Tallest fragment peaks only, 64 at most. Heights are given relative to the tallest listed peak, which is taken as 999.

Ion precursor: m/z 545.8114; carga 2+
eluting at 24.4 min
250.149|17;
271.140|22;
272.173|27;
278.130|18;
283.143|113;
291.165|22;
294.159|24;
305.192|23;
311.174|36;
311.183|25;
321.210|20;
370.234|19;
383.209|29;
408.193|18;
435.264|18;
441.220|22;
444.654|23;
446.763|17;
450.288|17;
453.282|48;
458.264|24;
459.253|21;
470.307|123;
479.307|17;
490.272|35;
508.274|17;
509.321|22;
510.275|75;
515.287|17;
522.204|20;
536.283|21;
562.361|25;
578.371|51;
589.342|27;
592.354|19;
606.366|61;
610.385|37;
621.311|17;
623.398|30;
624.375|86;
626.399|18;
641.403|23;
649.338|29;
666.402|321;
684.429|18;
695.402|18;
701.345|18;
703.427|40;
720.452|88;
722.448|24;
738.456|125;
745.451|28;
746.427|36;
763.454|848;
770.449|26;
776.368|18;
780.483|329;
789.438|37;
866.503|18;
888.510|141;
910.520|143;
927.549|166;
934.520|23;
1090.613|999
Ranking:
* YFPGRPVVR (secure)
Mods: none | Theoretical neutral mass: 1089.6083 Da | Precursor mass error: -0.1 ppm | Order taken from the database: P6-R9
Matched peaks: [(470.307, "y4"), (626.399, "y5"), (780.483, "y7"), (927.549, "y8"), (408.193, "b3"), (621.311, "b5"), (453.282, "y4-NH3"), (305.192, "y5-NH3++"), (666.402, "y6-NH3"), (763.454, "y7-NH3"), (910.520, "y8-NH3"), (701.345, "b6-NH3"), (283.143, "a2"), (1090.613, "prec"), (311.183, "internal PGR"), (606.366, "internal PGRPVV")]

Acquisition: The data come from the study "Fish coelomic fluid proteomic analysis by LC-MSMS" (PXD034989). The peptides result from digestion with trypsin. The experiment used timsTOF Pro as its mass spectrometer.